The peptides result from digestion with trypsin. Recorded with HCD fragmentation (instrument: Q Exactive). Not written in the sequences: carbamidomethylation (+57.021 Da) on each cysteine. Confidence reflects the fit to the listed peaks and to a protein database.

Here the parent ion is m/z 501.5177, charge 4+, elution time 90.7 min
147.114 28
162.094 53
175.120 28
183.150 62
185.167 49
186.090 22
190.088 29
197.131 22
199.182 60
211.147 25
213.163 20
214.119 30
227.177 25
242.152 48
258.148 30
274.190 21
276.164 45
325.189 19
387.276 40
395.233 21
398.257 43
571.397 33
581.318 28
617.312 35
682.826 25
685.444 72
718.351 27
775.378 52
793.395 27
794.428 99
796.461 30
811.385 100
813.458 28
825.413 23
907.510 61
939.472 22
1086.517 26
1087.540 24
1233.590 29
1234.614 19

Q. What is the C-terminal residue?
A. K, that is, lysine.

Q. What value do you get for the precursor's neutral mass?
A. That works out to 2002.042 Da: (m/z − 1.00728) × 4.

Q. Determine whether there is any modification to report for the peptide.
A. None.

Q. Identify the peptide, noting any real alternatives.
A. GALLVNAMFFKPHWDEK, 99%

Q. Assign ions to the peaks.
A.
  147.114 y1
  242.152 b3
  258.148 y2-H2O
  617.312 y9^2+
  682.826 y10^2+
  718.351 y11^2+
  775.378 y12^2+
  811.385 y6
  939.472 y7
  1086.517 y8
  1233.590 y9